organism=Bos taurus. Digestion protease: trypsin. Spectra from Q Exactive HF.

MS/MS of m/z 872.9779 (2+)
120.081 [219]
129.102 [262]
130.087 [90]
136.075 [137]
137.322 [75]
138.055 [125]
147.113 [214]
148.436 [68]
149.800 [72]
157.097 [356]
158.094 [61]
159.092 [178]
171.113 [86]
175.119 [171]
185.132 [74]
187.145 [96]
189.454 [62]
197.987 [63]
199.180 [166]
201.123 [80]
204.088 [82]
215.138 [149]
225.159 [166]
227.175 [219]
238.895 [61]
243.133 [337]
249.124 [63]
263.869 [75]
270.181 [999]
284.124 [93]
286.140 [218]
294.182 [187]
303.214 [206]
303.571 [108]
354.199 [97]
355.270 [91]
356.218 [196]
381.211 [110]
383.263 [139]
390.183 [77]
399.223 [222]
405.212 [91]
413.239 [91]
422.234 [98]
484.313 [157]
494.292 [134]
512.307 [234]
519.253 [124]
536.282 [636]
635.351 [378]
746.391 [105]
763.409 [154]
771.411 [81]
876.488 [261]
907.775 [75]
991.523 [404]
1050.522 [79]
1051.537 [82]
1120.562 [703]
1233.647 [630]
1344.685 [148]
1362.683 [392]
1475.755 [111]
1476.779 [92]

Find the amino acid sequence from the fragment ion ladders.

Precursor record: m/z 872.9779 | charge 2+ | neutral mass 1743.941 Da.

The y series is read from the C-terminus and starts from water plus a proton (19.018):
y1 147.113: +128.095 = K
y2 294.182: +147.069 = F
y4 536.282: +242.100 = perhaps N + Q (order unknown)
y5 635.351: +99.069 = V
y6 763.409: +128.058 = Q
y7 876.488: +113.079 = L/I
y8 991.523: +115.035 = D
y9 1120.562: +129.039 = E
y10 1233.647: +113.085 = L/I
y11 1362.683: +129.036 = E
From the last y ion to the intact peptide (MH+): 382.27 = a stretch that the mass alone does not identify

b ladder from the N-terminus, baseline proton = 1.007:
b 157.097: +156.090 = perhaps R, or G + V (order unknown)
b 270.181: +113.084 = L/I
b 383.263: +113.082 = L/I
b 512.307: +129.044 = E

That gives <gap 156.090>LLELEDLQV<gap 242.100>FK; these steps do not settle the rest. L = Leu or Ile.

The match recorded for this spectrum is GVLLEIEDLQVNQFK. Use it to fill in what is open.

156.090 = GV (calculated 156.090)
242.100 = NQ (calculated 242.102)
Its calculated mass is 1743.941 Da, and the precursor gives 1743.941.

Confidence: 99%
Ion assignments:
| m/z | ion |
|---|---|
| 120.08 | F immonium |
| 129.10 | a2 |
| 130.09 | y1-NH3 |
| 147.11 | y1 |
| 157.10 | b2 |
| 199.18 | int LL-CO |
| 215.14 | int LE-CO |
| 227.18 | int LL |
| 243.13 | int LE |
| 270.18 | b3 |
| 294.18 | y2 |
| 355.27 | a4 |
| 356.22 | int LLE |
| 383.26 | b4 |
| 405.21 | y3-NH3 |
| 484.31 | a5 |
| 494.29 | b5-H2O |
| 512.31 | b5 |
| 519.25 | y4-NH3 |
| 536.28 | y4 |
| 635.35 | y5 |
| 763.41 | y6 |
| 876.49 | y7 |
| 991.52 | y8 |
| 1120.56 | y9 |
| 1233.65 | y10 |
| 1344.69 | y11-H2O |
| 1362.68 | y11 |